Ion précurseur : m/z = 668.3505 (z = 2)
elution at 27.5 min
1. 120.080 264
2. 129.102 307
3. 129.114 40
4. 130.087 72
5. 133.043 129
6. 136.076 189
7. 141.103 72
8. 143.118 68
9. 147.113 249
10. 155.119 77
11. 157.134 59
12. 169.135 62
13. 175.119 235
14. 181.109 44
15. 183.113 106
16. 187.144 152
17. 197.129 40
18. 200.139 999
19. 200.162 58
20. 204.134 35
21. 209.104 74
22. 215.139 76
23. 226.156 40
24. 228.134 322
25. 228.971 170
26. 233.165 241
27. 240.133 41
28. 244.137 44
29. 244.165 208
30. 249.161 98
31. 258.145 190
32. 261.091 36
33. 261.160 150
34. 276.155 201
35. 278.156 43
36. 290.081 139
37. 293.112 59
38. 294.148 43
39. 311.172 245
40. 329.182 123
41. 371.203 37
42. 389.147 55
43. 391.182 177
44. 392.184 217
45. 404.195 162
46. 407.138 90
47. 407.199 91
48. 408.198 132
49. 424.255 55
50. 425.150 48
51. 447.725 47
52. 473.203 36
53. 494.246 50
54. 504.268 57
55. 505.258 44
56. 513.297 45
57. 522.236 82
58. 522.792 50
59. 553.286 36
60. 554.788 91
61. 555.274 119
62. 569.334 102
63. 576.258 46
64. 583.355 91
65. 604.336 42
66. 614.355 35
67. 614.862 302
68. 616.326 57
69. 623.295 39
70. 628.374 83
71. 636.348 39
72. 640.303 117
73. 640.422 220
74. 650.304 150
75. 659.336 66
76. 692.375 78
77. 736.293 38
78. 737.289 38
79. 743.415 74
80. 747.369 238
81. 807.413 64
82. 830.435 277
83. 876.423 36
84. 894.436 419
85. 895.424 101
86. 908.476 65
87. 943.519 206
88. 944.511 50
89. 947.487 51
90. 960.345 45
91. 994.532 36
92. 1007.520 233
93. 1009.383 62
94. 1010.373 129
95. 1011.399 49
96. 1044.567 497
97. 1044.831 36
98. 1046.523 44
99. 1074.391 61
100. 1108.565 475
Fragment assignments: 175.119 [y1+], 692.375 [y5+], 894.436 [y7+], 447.725 [y7++], 1007.520 [y8+], 504.268 [y8++], 1108.565 [y9+], 554.788 [y9++], 228.134 [b2+], 329.182 [b3+], 628.374 [y5-CH4SO+], 830.435 [y7-CH4SO+], 876.423 [y7-H2O+], 943.519 [y8-CH4SO+], 1044.567 [y9-CH4SO+], 522.792 [y9-CH4SO++], 311.172 [b3-H2O+], 424.255 [b4-H2O+], 200.139 [a2+], 636.348 [parent-CH4SO++], 129.114 [imm R]
Peptide: NITISDEM[Oxidation]IKR
Confidence: 0.99
Modifications: oxidation on M8; Molecular formula: C55H98N16O20S; Calculated monoisotopic mass: 1334.6864 Da; Precursor error: +0.0 ppm; Share of listed intensity explained: 37%; Bond coverage: 5 of 10; Measured neutral mass: 1334.686 Da

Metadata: Sample details: organism: Metallosphaera javensis; material: whole cells; treatment: none (host monoculture). The sample was digested using trypsin. The measurements used Orbitrap Exploris 480 as the mass spectrometer and HCD for fragmentation.